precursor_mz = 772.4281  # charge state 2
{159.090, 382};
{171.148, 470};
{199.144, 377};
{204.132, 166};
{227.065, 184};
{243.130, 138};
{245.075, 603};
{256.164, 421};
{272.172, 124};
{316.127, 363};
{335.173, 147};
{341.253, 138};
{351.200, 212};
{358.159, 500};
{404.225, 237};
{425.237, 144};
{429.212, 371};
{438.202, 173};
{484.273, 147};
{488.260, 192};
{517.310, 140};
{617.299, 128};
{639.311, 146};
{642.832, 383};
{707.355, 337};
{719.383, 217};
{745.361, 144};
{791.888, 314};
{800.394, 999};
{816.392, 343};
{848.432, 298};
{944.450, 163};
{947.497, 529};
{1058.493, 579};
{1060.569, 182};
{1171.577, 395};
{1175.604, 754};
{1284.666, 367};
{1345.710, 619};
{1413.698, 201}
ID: VVGIDIVEMALWAK
Match confidence: confident, 99%
Monoisotopic mass: 1542.8480 Da | Error: -4.1 ppm | Intensity explained: 38% | Order not fixed by the main ion series: M9-A10, W12-K14
Peaks accounted for:
mz,ion
404.23,y(3) +WAK
517.31,y(4) +L
719.38,y(6) +MA
848.43,y(7) +E
947.50,y(8) +V
1060.57,y(9) +I
1175.60,y(10) +D
1345.71,y(12) +GI
199.14,b(2) +VV
256.16,b(3) +G
484.27,b(5) +ID
171.15,a(2)
159.09,imm. W

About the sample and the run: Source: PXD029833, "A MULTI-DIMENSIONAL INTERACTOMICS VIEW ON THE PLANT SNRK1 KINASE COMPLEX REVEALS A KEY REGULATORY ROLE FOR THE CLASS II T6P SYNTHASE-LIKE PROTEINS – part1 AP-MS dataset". The biological material was derived from Arabidopsis thaliana. GSrhino tag affinity purification on IgG magnetic beads from total protein extracts (some with DSP cross-linking or digitonin, or TAP), on-bead or in-solution Trypsin/Lys-C digestion, label-free LC-MS/MS on LTQ Orbitrap Velos or Q Exactive. Proteins were digested with trypsin.